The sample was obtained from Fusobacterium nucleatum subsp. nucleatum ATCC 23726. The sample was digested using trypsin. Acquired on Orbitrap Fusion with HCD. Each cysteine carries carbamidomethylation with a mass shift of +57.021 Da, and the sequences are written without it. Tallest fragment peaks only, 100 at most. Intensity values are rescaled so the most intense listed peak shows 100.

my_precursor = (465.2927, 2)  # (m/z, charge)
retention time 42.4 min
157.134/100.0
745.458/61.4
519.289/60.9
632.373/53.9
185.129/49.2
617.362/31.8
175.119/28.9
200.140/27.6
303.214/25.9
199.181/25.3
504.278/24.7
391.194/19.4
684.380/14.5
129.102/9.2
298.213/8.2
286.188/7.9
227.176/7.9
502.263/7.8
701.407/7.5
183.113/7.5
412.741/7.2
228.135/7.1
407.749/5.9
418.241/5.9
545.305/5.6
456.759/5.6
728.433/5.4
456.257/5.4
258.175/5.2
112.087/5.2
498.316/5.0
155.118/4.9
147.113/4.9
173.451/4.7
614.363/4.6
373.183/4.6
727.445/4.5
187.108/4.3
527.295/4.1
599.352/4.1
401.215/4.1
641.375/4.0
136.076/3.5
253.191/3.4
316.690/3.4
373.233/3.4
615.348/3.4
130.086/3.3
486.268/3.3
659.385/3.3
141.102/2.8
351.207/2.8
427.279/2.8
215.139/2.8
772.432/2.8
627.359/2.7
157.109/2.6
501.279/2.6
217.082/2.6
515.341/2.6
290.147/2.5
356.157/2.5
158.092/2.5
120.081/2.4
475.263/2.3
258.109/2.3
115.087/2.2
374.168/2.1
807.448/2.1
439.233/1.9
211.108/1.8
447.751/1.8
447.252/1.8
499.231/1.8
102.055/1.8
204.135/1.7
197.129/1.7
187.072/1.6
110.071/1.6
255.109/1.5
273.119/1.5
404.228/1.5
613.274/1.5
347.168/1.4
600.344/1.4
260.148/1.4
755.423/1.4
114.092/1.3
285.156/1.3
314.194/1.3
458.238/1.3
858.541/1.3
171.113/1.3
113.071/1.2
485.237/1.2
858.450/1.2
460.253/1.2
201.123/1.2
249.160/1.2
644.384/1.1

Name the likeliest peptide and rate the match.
{"AILITDRK": "near certain, 99%"}

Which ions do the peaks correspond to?
y1 at 147.113 | y2 at 303.214 | y3 at 418.241 | y4 at 519.289 | y4^2 at 260.148 | y5 at 632.373 | y5^2 at 316.690 | y6 at 745.458 | y6^2 at 373.233 | y7 at 858.541 | b2 at 185.129 | b3 at 298.213 | y1-18 at 129.102 | y1-17 at 130.086 | y2-17 at 286.188 | y3-17 at 401.215 | y4-18 at 501.279 | y4-17 at 502.263 | y5-18 at 614.363 | y5-17 at 615.348 | y6-18 at 727.445 | y6-17 at 728.433 | a2 at 157.134 | internal IT-18 at 197.129 | internal IL-28 at 199.181 | internal IT at 215.139 | internal TD at 217.082 | internal IL at 227.176 | internal TDR at 373.183 | internal ITDR at 486.268 | imm R-17 at 112.087

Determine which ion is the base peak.
The identity of the m/z 157.134 peak is a2: the first 2 residues (AI), charge 1+, minus CO.

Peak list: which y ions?
y1, y2, y3, y4, y5, y6 and y7.

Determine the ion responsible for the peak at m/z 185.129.
For m/z 185.129, the assignment is b2: the first 2 residues (AI), charge 1+.

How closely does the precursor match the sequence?
Compared with the calculated m/z (465.2926), the error amounts to +0.3 ppm.